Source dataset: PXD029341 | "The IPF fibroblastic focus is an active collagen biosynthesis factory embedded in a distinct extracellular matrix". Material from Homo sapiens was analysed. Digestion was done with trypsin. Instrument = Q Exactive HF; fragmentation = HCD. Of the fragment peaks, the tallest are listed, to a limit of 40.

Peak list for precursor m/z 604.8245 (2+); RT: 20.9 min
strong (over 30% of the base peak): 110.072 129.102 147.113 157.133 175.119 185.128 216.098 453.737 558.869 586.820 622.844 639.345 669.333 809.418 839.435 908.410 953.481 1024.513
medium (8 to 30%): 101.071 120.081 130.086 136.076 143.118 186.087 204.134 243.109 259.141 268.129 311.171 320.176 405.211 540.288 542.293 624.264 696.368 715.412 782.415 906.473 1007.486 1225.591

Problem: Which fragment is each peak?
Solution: 110.072 is Imm-H, 157.133 is a(2), 175.119 is y(1), 185.128 is b(2), 186.087 is internal AN, 243.109 is internal ANG, 540.288 is y(4), 669.333 is y(5), 782.415 is y(6), 839.435 is y(7), 953.481 is y(8), 1007.486 is y(9)-NH3, 1024.513 is y(9)

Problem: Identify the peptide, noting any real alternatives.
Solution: ALANGIEEVHR [secure]